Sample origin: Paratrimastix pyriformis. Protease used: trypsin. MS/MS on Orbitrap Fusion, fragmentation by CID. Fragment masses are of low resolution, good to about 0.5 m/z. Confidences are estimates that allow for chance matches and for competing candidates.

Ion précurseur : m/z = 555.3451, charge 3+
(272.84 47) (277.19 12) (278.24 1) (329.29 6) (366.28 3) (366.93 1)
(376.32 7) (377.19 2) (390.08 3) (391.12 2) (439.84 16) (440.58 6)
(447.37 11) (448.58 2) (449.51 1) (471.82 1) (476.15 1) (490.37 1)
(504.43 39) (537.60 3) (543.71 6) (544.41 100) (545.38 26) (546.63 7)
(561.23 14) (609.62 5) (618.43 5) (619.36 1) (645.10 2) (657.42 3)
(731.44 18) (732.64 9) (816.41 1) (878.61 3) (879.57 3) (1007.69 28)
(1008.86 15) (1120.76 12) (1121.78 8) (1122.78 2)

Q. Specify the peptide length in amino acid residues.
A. The peptide is 10 residues long.

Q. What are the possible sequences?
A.
1. [+229.1629]-LQFLFELPAK[+229.1629], probability 99%

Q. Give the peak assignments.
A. 272.84 y(3)(2+), 329.29 y(4)(2+), 366.28 b(4)(2+), 376.32 y(1), 377.19 y(1) M+1, 439.84 b(5)(2+), 447.37 y(2), 504.43 b(6)(2+), 544.41 y(3), 545.38 y(3) M+1, 561.23 b(7)(2+), 609.62 b(8)(2+), 618.43 b(3), 619.36 b(3) M+1, 657.42 y(4), 731.44 b(4), 878.61 b(5), 1007.69 b(6), 1008.86 b(6) M+1, 1120.76 b(7), 1121.78 b(7) M+1